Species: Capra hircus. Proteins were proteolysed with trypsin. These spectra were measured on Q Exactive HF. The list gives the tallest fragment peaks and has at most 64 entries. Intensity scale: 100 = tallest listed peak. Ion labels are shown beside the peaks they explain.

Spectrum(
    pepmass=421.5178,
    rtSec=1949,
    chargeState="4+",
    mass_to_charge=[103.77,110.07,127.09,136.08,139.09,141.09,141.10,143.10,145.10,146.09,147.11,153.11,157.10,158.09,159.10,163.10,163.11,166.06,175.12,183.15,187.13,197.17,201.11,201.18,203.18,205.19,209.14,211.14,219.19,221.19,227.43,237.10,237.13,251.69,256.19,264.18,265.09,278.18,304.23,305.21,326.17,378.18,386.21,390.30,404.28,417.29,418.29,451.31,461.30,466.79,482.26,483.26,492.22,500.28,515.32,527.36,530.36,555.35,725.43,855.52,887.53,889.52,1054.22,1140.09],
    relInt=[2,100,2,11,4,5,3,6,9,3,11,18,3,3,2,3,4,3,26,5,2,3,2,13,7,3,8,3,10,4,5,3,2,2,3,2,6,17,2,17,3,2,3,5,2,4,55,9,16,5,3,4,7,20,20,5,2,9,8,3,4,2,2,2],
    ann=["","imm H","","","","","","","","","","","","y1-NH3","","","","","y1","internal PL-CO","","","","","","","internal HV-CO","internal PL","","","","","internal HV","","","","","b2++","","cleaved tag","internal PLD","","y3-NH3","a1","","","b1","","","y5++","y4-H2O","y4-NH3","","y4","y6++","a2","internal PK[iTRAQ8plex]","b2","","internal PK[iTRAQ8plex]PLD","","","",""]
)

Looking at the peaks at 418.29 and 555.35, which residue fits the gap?
gap=137.06; residue=histidine (H); residue mass=137.06

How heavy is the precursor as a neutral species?
The value is 1682.042 Da, the product of (m/z − 1.00728) and 4.

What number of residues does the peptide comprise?
It has 9 residues.

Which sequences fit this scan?
  [iTRAQ8plex]-IHVPK[iTRAQ8plex]PLDR, 99%

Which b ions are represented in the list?
b1 and b2.

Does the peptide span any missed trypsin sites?
Missed sites: 0.

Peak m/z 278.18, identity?
The peak at m/z 278.18 is assigned to b2++, which represents the first 2 residues (IH), charge 2+.

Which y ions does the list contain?
y1, y4, y5 and y6.